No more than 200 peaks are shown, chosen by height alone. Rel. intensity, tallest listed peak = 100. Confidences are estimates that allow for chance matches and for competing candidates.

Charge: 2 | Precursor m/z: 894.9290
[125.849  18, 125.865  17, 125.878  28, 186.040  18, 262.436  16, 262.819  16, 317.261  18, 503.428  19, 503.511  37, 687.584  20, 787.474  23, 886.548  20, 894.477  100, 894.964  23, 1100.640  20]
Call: [Gln->pyro-Glu]-QSSGENCDVVVNTLGKR
How sure: 60%
Measured neutral mass: 1787.843 Da
Marked peaks:
- 787.474: y7+
- 886.548: y8+
- 1100.640: y10+

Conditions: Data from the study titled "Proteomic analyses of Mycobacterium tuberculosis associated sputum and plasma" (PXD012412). Organisms in this study: Mycobacterium tuberculosis and Homo sapiens. Conditions of this sample: extract: FASP tryptic digest. Peptides were generated by digestion with trypsin. The peptide ions were fragmented by HCD; the mass spectrometer was Q Exactive.